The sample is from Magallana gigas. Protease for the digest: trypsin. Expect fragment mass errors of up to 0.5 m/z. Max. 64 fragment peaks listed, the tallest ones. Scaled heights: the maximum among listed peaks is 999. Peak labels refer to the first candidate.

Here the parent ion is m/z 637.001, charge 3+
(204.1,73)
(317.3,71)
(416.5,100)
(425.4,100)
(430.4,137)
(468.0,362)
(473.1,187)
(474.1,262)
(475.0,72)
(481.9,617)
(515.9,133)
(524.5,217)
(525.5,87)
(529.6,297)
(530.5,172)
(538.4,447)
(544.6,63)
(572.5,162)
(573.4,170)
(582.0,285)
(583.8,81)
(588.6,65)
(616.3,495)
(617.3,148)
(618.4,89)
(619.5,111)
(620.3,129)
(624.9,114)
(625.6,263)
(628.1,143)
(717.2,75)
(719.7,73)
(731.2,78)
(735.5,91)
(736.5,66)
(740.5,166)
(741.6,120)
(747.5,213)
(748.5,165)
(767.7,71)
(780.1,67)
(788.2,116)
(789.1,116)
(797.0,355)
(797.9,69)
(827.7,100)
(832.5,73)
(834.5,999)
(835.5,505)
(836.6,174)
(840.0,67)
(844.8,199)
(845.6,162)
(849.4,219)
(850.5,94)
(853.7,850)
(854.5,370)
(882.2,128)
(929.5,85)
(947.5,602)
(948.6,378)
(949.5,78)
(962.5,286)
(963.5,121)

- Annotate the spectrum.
  204.1  y2
317.3  y3
430.4  y4
616.3  y5
747.5  y6
834.5  y7
947.5  y8
735.5  b6
849.4  b7
425.4  b7++
962.5  b8
481.9  b8++
538.4  b9++
582.0  b10++
740.5  b12++
797.0  b13++
853.7  b14++
882.2  b15++
929.5  y8-H2O
832.5  b7-NH3
617.3  y5 13C
835.5  y7 13C
850.5  b7 13C
948.6  y8 13C
963.5  b8 13C

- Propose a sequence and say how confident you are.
  VDKNDYNILSMWILGK, probability 99%